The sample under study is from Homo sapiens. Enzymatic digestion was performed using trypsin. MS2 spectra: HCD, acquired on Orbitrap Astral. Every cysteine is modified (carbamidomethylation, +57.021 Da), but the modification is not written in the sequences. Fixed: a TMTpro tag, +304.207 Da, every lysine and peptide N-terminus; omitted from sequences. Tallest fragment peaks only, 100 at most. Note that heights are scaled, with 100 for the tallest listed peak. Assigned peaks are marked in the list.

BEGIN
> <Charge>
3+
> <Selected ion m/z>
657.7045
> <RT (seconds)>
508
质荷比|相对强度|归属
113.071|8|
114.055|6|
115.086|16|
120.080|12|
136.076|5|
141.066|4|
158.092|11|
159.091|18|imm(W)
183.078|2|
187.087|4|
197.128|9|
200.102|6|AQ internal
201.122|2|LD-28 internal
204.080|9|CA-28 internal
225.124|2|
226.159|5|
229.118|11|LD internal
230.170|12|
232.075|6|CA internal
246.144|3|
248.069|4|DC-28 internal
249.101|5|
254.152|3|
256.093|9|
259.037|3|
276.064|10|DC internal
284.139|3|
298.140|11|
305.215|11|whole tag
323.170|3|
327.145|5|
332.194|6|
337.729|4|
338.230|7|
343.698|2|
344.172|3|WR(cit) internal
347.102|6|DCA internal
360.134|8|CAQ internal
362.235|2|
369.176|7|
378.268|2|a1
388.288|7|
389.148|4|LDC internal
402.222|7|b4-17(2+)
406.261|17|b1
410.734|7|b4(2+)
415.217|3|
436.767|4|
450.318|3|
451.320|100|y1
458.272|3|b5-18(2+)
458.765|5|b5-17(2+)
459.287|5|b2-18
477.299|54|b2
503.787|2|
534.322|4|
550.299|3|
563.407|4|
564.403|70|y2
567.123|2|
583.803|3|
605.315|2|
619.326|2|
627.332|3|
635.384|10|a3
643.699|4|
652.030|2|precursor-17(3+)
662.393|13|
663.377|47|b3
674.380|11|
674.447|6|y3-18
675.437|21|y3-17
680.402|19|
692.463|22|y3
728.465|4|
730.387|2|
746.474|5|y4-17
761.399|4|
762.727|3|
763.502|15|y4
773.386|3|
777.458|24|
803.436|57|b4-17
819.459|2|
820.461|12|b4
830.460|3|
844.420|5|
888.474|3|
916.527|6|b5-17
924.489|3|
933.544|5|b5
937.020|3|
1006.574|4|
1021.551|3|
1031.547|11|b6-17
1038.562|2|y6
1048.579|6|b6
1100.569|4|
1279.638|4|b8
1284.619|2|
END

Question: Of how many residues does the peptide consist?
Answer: Peptide length = 11 residues.

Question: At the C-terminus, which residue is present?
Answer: Lysine, K.

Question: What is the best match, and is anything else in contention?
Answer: TAWR(cit)LDCAQLK
Posterior probability: 90%
Runners-up: -

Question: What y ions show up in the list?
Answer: y1, y2, y3, y4 and y6.

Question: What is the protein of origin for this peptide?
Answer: 2',3'-cyclic-nucleotide 3'-phosphodiesterase (CNP, P09543), residues 152 to 162.